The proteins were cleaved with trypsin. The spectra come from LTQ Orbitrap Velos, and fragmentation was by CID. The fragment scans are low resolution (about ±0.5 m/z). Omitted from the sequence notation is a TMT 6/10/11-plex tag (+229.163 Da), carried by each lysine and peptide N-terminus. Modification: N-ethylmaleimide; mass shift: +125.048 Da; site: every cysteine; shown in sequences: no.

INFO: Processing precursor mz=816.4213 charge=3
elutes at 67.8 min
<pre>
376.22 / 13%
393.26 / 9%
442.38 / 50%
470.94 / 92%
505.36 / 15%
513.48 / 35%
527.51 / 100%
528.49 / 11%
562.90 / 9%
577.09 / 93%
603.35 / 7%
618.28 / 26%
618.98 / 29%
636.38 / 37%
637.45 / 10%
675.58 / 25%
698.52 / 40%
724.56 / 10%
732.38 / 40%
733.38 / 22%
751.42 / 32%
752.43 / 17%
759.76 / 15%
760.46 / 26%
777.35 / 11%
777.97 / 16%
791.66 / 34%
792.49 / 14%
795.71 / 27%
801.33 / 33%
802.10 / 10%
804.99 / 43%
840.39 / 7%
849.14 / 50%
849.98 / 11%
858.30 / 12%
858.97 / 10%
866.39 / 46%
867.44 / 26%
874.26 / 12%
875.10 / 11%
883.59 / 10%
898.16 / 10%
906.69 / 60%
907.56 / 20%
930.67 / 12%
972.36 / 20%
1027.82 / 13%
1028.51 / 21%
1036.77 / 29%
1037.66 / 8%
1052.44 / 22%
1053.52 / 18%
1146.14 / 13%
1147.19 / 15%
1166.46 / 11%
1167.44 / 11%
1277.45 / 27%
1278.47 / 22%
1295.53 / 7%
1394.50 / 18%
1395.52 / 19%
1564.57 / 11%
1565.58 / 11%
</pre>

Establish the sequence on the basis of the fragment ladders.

The neutral mass of the precursor (m/z 816.4213, 3+) is 2446.242 Da.

From a start of water plus a proton (19.018), the y ions read from the C-terminal end:
y1 376.22: +357.20 = K(+229.16)
y2 505.36: +129.14 = E
y3 636.38: +131.02 = M
y4 751.42: +115.04 = D
y5 866.39: +114.97 = D
y6 1052.44: +186.05 = W
y7 1166.46: +114.02 = N
y8 1295.53: +129.07 = tentatively E
Gap between the last y ion and the whole peptide (MH+): 1151.72 = a gap that this step does not resolve

From a start of one proton (1.007), the b ions read from the N-terminal end:
b1 393.26: +392.25 = Y with the terminal +229.16
b3 603.35: +210.09 = a gap consistent with L/I + P
b4 732.38: +129.03 = E

Between the cleavages of b 732.38 and y 1295.53, by the precursor mass: 420.35 = a gap that this step does not resolve

These singly charged ions give only part of the sequence: Y<210.09>E<420.35><129.07>NWDDMEK.

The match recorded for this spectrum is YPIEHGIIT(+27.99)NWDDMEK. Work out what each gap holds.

210.09: PI, 210.137 by calculation
420.35: HGII, 420.249 by calculation
129.07: T(+27.99), 129.043 by calculation
The peptide's calculated mass is 2446.224 Da.

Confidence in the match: very likely, 90%
Fragment ions: b8(2+) 577.09; b13(2+) 906.69; b12(2+) 849.14; y5 866.39; b10(2+) 698.52; b4 732.38; y3 636.38; b11(2+) 791.66; y4 751.42; b15(2+) 1036.77; y3-H2O 618.28; y5 iso1 867.44; y6 1052.44; b14(2+) 972.36; y6 iso1 1053.52; y4 iso1 752.43; y2 505.36; y1 376.22; y12(2+) 858.30; y7 1166.46; y3 iso1 637.45; b1 393.26; b3 603.35; y8 1295.53